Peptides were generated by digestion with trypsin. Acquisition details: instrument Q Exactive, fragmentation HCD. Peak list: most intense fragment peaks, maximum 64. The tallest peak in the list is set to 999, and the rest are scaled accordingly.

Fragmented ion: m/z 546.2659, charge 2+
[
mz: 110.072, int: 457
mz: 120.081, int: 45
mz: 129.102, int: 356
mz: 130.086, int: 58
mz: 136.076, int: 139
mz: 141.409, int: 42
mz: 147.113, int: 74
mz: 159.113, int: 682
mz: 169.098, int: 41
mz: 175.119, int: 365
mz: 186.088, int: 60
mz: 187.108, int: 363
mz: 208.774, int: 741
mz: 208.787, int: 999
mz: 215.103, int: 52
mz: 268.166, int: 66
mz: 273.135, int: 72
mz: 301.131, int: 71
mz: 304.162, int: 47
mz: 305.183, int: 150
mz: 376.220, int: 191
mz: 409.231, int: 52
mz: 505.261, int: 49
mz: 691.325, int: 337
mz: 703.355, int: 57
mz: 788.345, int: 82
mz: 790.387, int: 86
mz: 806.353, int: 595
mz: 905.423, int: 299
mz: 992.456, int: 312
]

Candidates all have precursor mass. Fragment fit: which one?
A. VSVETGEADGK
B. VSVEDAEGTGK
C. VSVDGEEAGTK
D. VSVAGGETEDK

Select C (VSVDGEEAGTK).

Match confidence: very strong
Fragment annotation: 147.113: y1 | 305.183: y3 | 376.220: y4 | 505.261: y5 | 691.325: y7 | 806.353: y8 | 905.423: y9 | 992.456: y10 | 187.108: b2 | 129.102: y1-H2O | 130.086: y1-NH3 | 788.345: y8-H2O | 169.098: b2-H2O | 268.166: b3-H2O | 159.113: a2 | 215.103: int. VD